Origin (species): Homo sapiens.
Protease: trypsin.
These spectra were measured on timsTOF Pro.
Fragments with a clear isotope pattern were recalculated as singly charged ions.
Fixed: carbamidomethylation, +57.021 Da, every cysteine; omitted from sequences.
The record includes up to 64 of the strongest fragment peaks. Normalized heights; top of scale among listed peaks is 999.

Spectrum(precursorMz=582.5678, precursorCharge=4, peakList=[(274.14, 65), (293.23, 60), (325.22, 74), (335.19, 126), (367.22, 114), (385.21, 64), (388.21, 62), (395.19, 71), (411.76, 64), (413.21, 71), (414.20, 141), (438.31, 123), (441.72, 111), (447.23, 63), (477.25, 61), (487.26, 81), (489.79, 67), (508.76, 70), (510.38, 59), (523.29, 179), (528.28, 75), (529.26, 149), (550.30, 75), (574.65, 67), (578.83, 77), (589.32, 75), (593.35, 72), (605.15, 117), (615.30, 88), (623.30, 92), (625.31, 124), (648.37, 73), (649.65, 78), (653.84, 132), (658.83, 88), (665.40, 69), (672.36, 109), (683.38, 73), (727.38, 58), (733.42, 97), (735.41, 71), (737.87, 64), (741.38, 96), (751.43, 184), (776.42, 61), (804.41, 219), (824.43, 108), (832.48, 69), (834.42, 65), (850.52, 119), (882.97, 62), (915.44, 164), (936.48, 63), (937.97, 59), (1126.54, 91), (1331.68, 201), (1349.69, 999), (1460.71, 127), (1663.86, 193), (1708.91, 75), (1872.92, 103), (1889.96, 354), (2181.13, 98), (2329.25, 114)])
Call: [+26.0157]-LGIKPESVQPHRPTTNPNTSK
Confidence: 40%
Precursor neutral mass: 2326.242 Da
Assignments:
335.19: y(3)
367.22: b(7)-H2O++
413.21: int(PESV)
414.20: int(PTTN)
438.31: b(4)
489.79: b(9)++
528.28: y(5)-H2O
529.26: y(5)-NH3
589.32: int(PHRPT)
733.42: b(13)++
751.43: b(7)
776.42: p+++
832.48: b(8)-H2O
850.52: b(8)
882.97: b(16)-NH3++
936.48: y(17)-H2O++
1331.68: y(12)-H2O
1349.69: y(12)
1460.71: y(13)-NH3
1663.86: y(15)
1872.92: y(17)-NH3
1889.96: y(17)
2181.13: b(20)